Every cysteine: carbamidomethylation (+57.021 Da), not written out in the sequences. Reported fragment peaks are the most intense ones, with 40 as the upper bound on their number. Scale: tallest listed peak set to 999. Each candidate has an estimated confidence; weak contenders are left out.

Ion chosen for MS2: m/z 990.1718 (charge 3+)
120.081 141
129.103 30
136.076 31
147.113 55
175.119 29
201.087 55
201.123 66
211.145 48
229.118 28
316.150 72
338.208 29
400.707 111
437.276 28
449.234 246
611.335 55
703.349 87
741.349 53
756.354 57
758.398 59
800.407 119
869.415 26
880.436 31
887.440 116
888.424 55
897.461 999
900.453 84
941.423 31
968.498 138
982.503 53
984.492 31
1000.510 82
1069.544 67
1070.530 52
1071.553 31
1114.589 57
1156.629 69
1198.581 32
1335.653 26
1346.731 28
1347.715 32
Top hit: SDILSLEEILAEGTDLAETAPPPLCASR [highly likely, 90%]
Mods: only the fixed ones; Cleavages seen: 11 of 27; From protein: Ankyrin repeat- and BTB/POZ domain-containing protein 3 (ABTB3, A6QL63); Organism: Homo sapiens; Observed mass: 2967.494 Da; Residues the ladder does not order: S1-I3, L4-E7, L10-A17, P23-S27
Matched peaks: {"y1": 175.12, "internal AE": 201.09, "internal LS": 201.12, "internal PL": 211.15, "internal DI": 229.12, "b3": 316.15, "y7^2": 400.71, "y8^2": 449.23, "b6-H2O": 611.34, "y6": 703.35, "b7": 758.40, "y7": 800.41, "y8-NH3": 880.44, "b8": 887.44, "y8": 897.46, "y9": 968.50, "b9-H2O": 982.50, "prec-NH3^3": 984.49, "b9": 1000.51, "y10": 1069.54, "y11": 1198.58}

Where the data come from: The biological source of the sample is Homo sapiens. Conditions of this sample: material: cell line; strain: DOV13. Peptides were generated by digestion with trypsin. Peptide fragmentation: HCD.